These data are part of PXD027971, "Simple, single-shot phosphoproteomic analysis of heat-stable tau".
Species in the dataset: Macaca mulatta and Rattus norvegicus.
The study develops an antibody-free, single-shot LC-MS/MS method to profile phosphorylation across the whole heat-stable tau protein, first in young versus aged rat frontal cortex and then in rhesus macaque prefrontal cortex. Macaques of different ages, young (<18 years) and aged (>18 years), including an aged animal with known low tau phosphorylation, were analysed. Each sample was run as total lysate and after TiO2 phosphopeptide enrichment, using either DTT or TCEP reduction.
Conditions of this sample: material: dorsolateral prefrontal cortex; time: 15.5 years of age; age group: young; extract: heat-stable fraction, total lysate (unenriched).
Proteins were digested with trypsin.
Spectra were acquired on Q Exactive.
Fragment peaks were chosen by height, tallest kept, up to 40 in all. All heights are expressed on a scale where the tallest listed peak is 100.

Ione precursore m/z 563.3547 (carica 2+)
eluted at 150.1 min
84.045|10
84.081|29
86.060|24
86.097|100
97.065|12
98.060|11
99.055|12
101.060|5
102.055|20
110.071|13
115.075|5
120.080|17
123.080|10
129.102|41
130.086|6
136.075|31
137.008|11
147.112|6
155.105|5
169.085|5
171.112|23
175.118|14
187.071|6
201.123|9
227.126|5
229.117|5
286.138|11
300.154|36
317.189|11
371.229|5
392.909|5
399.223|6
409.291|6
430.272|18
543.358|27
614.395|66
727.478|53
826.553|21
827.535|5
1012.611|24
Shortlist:
* LGEVLALLAAR - high, 99%
Modifications: none
Elemental formula: C51H92N14O14
Bonds covered: 9 of 10
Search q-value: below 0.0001
Source protein: PNMA-like protein 2 (PNMAL2, I2CXE0)
Residues: 483-493
Stretches of unproven order: none
Interpreted peaks: y1 175.118, y3 317.189, y4 430.272, y5 543.358, y6 614.395, y7 727.478, y8 826.553, y10 1012.611, b2 171.112, b3 300.154, b4 399.223, a4 371.229, internal GE 187.071, internal EV-CO 201.123, internal EV 229.117, internal GEV 286.138, immonium E-H2O 84.045, immonium L/I 86.097, immonium E 102.055